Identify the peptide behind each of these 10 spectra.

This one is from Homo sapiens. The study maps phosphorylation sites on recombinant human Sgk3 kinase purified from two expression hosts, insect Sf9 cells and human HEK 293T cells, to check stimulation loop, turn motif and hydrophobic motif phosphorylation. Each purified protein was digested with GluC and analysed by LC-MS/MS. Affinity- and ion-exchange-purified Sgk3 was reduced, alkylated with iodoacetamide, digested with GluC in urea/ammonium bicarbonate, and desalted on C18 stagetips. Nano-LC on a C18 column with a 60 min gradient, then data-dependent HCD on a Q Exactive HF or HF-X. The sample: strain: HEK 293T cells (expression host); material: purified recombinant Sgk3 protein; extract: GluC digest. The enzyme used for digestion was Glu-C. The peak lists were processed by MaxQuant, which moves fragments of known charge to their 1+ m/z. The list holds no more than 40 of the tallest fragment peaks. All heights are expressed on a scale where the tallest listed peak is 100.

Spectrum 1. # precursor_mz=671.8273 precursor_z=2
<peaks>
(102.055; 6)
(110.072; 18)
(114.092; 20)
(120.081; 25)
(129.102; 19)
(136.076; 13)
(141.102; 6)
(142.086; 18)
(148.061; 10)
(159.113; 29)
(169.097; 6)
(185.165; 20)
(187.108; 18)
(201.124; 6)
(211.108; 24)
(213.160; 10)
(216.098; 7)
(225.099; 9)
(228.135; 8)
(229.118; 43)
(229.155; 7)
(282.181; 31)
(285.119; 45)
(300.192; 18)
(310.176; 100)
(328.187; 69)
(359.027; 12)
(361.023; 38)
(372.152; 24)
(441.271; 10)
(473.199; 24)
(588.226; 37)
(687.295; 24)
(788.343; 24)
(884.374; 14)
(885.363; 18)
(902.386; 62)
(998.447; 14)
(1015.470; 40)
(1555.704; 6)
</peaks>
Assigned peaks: 148.061 (y1), 285.119 (y2), 372.152 (y3), 473.199 (y4), 588.226 (y5), 687.295 (y6), 788.343 (y7), 902.386 (y8), 1015.470 (y9), 142.086 (b1), 229.118 (b2), 328.187 (b3), 441.271 (b4), 884.374 (y8-18), 885.363 (y8-17), 998.447 (y9-17), 211.108 (b2-18), 310.176 (b3-18), 114.092 (a1), 201.124 (a2), 300.192 (a3), 159.113 (internal-SV-28), 169.097 (internal-SV-18), 185.165 (internal-VI-28), 187.108 (internal-SV), 213.160 (internal-VI), 216.098 (internal-NT), 225.099 (internal-SH), 228.135 (internal-IN), 102.055 (immonium E), 110.072 (immonium H)
Peptide: (+42.01)-VSVINTVDTSHE
P(correct): 0.99
Alternatives: none close
Chemical formula: C56H91N15O23
Share of listed intensity explained: 83%
Organism: Homo sapiens
Measured neutral mass: 1341.640 Da
Residues the ladder does not order: none

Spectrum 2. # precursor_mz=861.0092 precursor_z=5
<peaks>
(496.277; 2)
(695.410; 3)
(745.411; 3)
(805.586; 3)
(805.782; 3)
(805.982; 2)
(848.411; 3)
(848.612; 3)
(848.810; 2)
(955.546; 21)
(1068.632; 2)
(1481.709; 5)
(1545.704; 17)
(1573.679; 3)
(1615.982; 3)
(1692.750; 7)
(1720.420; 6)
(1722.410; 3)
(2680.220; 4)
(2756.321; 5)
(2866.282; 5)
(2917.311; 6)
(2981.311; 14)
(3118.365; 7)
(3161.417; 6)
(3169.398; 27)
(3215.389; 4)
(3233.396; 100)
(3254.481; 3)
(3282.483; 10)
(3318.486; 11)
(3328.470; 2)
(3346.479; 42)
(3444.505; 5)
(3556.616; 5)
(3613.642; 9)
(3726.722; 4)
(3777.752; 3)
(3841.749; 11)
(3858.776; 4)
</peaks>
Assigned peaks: 745.411 (y7), 955.546 (y9), 1068.632 (y10), 2756.321 (y25), 1545.704 (b13), 2680.220 (b23), 2866.282 (b25), 2981.311 (b26), 3118.365 (b27), 3233.396 (b28), 3346.479 (b29), 3556.616 (b31), 3613.642 (b32), 3726.722 (b33), 3841.749 (b34), 1481.709 (b13-64), 2917.311 (b26-64), 3169.398 (b28-64), 3215.389 (b28-18), 3282.483 (b29-64), 3328.470 (b29-18), 3777.752 (b34-64), 3318.486 (a29), 496.277 (internal-PIGID)
Peptide: IHLEGRC(+57.02)GGRM(+15.99)FDC(+57.02)RDVAFTVGEGEDHDIPIGIDKALE
P(correct): 0.90
Alternatives: none close
Chemical formula: C182H286N54O61S3
Share of listed intensity explained: 84%
Organism: Homo sapiens
Measured neutral mass: 4300.010 Da
Residues the ladder does not order: I1-D13, C14-E23, G24-E25, P30-I31, K35-E38

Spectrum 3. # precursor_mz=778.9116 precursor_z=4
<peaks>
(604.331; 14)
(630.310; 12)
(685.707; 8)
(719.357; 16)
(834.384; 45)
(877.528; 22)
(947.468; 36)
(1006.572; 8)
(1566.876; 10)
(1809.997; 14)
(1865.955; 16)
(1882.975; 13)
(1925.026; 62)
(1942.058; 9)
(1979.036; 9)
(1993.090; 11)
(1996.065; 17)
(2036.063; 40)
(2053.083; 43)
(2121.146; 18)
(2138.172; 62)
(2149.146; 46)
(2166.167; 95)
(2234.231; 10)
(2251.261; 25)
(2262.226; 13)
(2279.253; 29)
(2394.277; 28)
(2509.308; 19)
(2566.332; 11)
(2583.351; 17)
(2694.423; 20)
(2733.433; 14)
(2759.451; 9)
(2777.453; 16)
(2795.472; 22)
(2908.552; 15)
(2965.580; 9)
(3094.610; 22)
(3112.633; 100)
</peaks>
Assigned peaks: 604.331 (y6), 719.357 (y7), 834.384 (y8), 947.468 (y9), 877.528 (b8), 1006.572 (b9), 1566.876 (b13), 1809.997 (b15), 1925.026 (b16), 2053.083 (b17), 2166.167 (b18), 2279.253 (b19), 2394.277 (b20), 2509.308 (b21), 2566.332 (b22), 2694.423 (b23), 2795.472 (b24), 2908.552 (b25), 2965.580 (b26), 2036.063 (b17-17), 2149.146 (b18-17), 2262.226 (b19-17), 2777.453 (b24-18), 2138.172 (a18), 2251.261 (a19), 3112.633 (prec)
Peptide: GILKRPPDEQRLYKDDQLLDDGKTLGE
P(correct): 0.99
Alternatives: none close
Chemical formula: C135H222N38O46
Share of listed intensity explained: 82%
Organism: Homo sapiens
Measured neutral mass: 3111.617 Da
Residues the ladder does not order: G1-D8, Q10-Y13, K14-D15

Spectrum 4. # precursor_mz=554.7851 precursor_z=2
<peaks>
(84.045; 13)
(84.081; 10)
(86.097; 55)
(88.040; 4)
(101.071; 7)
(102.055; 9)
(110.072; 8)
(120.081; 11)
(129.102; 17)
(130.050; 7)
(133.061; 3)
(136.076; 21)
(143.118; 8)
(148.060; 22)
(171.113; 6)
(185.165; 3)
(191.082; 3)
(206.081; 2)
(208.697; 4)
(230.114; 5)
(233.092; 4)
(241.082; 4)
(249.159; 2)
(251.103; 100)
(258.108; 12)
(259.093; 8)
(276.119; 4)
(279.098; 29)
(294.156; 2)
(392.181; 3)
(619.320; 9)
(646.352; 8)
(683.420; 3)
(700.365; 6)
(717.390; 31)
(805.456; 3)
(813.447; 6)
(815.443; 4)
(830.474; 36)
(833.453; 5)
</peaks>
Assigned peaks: 148.060 (y1), 276.119 (y2), 646.352 (y5), 717.390 (y6), 830.474 (y7), 279.098 (b2), 392.181 (b3), 619.320 (b5), 833.453 (b7), 130.050 (y1-18), 258.108 (y2-18), 259.093 (y2-17), 700.365 (y6-17), 813.447 (y7-17), 815.443 (b7-18), 88.040 (a1), 251.103 (a2), 805.456 (a7), 230.114 (internal-TQ), 84.045 (immonium E-18), 86.097 (immonium L/I), 101.071 (immonium Q), 102.055 (immonium E), 136.076 (immonium Y)
Peptide: DYLARITQE
P(correct): 0.99
Alternatives: none close
Chemical formula: C48H77N13O17
Share of listed intensity explained: 82%
Organism: Homo sapiens
Measured neutral mass: 1107.556 Da
Residues the ladder does not order: D1-Y2, I6-T7

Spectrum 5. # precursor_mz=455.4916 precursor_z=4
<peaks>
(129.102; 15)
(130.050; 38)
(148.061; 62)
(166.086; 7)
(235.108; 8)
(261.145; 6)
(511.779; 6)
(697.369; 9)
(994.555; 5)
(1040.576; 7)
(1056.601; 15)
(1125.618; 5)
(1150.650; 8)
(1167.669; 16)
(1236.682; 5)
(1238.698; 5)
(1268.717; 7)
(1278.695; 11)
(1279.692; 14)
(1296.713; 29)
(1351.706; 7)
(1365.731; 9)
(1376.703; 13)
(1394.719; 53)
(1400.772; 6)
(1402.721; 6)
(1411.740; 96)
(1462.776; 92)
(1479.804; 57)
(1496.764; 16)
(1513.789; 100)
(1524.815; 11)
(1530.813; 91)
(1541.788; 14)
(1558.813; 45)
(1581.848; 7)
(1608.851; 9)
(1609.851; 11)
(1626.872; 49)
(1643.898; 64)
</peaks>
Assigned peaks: 148.061 (y1), 261.145 (y2), 1167.669 (b10), 1296.713 (b11), 1411.740 (b12), 1558.813 (b13), 130.050 (y1-18), 511.779 (b9-17^2+), 1150.650 (b10-17), 1278.695 (b11-18), 1279.692 (b11-17), 1394.719 (b12-17), 697.369 (b12-18^2+), 1541.788 (b13-17), 1268.717 (a11), 1530.813 (a13)
Peptide: KDRQNRLGAKEDFLE
P(correct): 0.90
Alternatives: none close
Chemical formula: C77H127N25O26
Share of listed intensity explained: 49%
Organism: Homo sapiens
Measured neutral mass: 1817.937 Da
Residues the ladder does not order: K1-K10

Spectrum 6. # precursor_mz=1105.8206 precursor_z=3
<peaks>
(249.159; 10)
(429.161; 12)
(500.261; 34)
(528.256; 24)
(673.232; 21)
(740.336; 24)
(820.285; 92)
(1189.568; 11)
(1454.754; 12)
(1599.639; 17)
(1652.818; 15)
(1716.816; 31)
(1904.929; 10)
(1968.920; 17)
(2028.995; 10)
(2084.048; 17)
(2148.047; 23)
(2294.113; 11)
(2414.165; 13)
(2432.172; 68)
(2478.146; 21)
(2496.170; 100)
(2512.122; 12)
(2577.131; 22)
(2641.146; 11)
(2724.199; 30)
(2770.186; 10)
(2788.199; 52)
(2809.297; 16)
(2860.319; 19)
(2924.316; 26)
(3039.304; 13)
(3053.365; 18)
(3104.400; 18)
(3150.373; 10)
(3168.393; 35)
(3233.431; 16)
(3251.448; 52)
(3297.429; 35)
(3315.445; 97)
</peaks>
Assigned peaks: 820.285 (y7), 1599.639 (y14), 2788.199 (y24), 3039.304 (y26), 528.256 (b4), 740.336 (b6), 1454.754 (b12), 1716.816 (b14), 2028.995 (b17), 2294.113 (b19), 2496.170 (b21), 2809.297 (b24), 2924.316 (b25), 3053.365 (b26), 3168.393 (b27), 2512.122 (y22-64), 2724.199 (y24-64), 2770.186 (y24-18), 1652.818 (b14-64), 2148.047 (b18-18), 2432.172 (b21-64), 2478.146 (b21-18), 2860.319 (b25-64), 3104.400 (b27-64), 3150.373 (b27-18), 249.159 (a2), 500.261 (a4), 3315.445 (prec), 429.161 (internal-DPSE), 673.232 (internal-PSEDED)
Peptide: LYNHPDVRAFLQM(+15.99)DSPKHQSDPSEDEDE
P(correct): 0.90
Alternatives: none close
Chemical formula: C140H207N39O53S
Share of listed intensity explained: 81%
Organism: Homo sapiens
Measured neutral mass: 3314.440 Da
Residues the ladder does not order: L1-Y2, N3-H4, P5-D6, V7-Q12, M13-D14, S15-K17, H18-Q19, S20-D21, P22-E24

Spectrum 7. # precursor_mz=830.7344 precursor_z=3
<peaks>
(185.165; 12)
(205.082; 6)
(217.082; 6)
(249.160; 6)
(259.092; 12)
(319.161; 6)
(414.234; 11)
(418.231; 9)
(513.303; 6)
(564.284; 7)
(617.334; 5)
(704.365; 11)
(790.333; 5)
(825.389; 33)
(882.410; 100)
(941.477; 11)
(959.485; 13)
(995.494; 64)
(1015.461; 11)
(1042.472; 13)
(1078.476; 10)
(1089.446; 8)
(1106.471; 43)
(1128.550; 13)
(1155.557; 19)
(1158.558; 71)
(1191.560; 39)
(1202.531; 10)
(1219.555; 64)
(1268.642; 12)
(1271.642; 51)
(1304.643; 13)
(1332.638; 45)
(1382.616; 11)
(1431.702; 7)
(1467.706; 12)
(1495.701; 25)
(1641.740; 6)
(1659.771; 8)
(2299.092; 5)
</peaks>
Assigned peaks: 205.082 (y2), 825.389 (y7), 882.410 (y8), 995.494 (y9), 1158.558 (y10), 1271.642 (y11), 1106.471 (b8), 1219.555 (b9), 1332.638 (b10), 1495.701 (b11), 1042.472 (b8-64), 1089.446 (b8-17), 1155.557 (b9-64), 1202.531 (b9-17), 1268.642 (b10-64), 1431.702 (b11-64), 1078.476 (a8), 1191.560 (a9), 1304.643 (a10), 1467.706 (a11), 259.092 (internal-EE)
Peptide: KM(+15.99)QREEQC(+57.02)ILYLGPRYGFGE
P(correct): 0.90
Alternatives: none close
Chemical formula: C109H168N30O33S2
Share of listed intensity explained: 80%
Organism: Homo sapiens
Measured neutral mass: 2489.181 Da
Residues the ladder does not order: K1-C8, P14-F18, G19-E20

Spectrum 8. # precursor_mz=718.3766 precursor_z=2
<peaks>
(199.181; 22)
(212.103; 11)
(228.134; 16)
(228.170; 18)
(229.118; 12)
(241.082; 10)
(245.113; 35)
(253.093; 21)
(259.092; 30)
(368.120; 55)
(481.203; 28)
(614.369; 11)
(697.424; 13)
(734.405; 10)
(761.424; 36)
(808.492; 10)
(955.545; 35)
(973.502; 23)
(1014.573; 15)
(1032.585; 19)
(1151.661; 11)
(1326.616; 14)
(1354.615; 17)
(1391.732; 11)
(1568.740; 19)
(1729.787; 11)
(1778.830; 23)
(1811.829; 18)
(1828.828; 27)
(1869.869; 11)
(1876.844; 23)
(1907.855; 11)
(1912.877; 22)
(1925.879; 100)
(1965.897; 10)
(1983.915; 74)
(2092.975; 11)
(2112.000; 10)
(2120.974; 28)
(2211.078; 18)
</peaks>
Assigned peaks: 955.545 (y9), 253.093 (b2), 368.120 (b3), 481.203 (b4)
Peptide: DHDIPIGIDKALE
P(correct): 0.90
Alternatives: none close
Chemical formula: C63H102N16O22
Share of listed intensity explained: 16%
Organism: Homo sapiens
Measured neutral mass: 1434.739 Da
Residues the ladder does not order: D1-H2, P5-E13

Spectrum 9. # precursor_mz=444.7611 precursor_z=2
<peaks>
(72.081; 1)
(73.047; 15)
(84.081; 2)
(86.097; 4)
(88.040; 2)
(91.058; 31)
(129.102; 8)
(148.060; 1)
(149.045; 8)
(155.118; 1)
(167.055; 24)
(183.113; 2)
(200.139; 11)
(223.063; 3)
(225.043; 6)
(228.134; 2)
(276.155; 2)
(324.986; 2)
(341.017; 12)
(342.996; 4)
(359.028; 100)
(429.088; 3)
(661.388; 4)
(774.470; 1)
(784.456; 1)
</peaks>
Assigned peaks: 148.060 (y1), 276.155 (y2), 661.388 (y6), 774.470 (y7), 228.134 (b2), 200.139 (a2), 72.081 (immonium V), 84.081 (immonium K-17), 86.097 (immonium L/I)
Peptide: NLGTVKKE
P(correct): 0.90
Alternatives: none close
Chemical formula: C38H69N11O13
Share of listed intensity explained: 12%
Organism: Homo sapiens
Measured neutral mass: 887.508 Da
Residues the ladder does not order: G3-K6

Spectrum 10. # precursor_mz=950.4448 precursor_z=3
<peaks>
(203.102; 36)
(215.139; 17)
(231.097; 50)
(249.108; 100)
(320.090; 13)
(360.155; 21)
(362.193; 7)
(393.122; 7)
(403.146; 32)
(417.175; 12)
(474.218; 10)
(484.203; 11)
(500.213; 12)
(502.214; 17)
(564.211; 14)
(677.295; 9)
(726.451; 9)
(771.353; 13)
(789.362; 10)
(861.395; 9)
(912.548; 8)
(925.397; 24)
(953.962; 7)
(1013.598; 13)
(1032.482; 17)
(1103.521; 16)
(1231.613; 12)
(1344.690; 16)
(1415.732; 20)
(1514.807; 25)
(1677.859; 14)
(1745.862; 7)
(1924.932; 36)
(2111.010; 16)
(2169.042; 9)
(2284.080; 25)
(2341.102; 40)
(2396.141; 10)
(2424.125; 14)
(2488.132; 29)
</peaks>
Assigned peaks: 249.108 (y2), 362.193 (y3), 925.397 (y8), 231.097 (b2), 403.146 (b4), 502.214 (b5), 789.362 (b8), 1032.482 (b10), 1103.521 (b11), 1231.613 (b12), 1344.690 (b13), 1415.732 (b14), 1514.807 (b15), 1677.859 (b16), 1924.932 (b18), 2169.042 (b20), 2284.080 (b21), 2341.102 (b22), 2488.132 (b23), 861.395 (y8-64), 484.203 (b5-18), 771.353 (b8-18), 953.962 (b18-18^2+), 2424.125 (b23-64), 203.102 (a2), 474.218 (a5), 215.139 (internal-IT), 320.090 (internal-DGM(+15.99)), 360.155 (internal-PFD), 417.175 (internal-PFDG), 564.211 (internal-PFDGM(+15.99)), 677.295 (internal-PFDGM(+15.99)I)
Peptide: TEGDVTSVKDAKIAVYSC(+57.02)PFDGM(+15.99)ITE
P(correct): 0.99
Alternatives: none close
Chemical formula: C122H193N29O45S2
Share of listed intensity explained: 89%
Organism: Homo sapiens
Measured neutral mass: 2848.313 Da
Residues the ladder does not order: T1-E2, G3-D4, T6-V8, K9-D10, S17-C18, P19-F20, T25-E26